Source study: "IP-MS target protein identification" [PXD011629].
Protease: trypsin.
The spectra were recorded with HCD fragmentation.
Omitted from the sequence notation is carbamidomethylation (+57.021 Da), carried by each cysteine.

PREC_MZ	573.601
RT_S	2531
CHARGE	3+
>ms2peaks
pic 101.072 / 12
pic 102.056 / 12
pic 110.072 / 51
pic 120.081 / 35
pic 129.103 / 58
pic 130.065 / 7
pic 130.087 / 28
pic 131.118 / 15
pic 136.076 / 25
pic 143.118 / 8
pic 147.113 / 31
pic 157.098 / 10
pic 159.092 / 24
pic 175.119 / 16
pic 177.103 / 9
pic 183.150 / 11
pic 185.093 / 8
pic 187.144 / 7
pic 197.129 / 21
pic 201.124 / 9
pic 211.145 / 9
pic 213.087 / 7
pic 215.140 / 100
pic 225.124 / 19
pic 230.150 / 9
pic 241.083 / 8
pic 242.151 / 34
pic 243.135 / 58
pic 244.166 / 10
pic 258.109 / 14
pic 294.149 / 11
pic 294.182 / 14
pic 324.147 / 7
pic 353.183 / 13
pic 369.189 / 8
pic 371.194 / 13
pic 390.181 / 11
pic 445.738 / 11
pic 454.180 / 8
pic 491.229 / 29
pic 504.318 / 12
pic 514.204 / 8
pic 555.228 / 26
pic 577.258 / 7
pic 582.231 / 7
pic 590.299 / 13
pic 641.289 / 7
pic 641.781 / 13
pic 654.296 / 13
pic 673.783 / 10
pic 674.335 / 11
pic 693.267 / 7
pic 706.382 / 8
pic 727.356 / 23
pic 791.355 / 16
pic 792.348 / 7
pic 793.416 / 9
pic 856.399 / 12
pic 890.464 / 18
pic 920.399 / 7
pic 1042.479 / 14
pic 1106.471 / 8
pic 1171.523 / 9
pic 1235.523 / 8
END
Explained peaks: 101.072 [imm(Q)], 102.056 [imm(E)], 110.072 [imm(H)], 129.103 [y1-18], 130.087 [y1-17], 147.113 [y1], 159.092 [imm(W)], 215.140 [a2], 225.124 [b2-18], 230.150 [y2-64], 243.135 [b2], 294.149 [y2], 353.183 [internal-ELQ-18], 371.194 [internal-ELQ], 390.181 [y3-64], 454.180 [y3], 491.229 [y4-64], 555.228 [y4], 582.231 [internal-EWEH], 590.299 [y5-64], 654.296 [y5], 673.783 [y10-17^2], 727.356 [y6-64], 791.355 [y6], 856.399 [y7-64], 920.399 [y7], 1042.479 [y8-64], 1106.471 [y8], 1171.523 [y9-64], 1235.523 [y9]
Suggested sequence: IELQEWEHVTCM(+15.99)K
Est. probability: 99%
Molecular formula: C74H115N19O24S2
Calculated monoisotopic mass: 1717.7804 Da
Share of listed intensity explained: 62%
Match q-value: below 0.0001
Precursor neutral mass: 1717.781 Da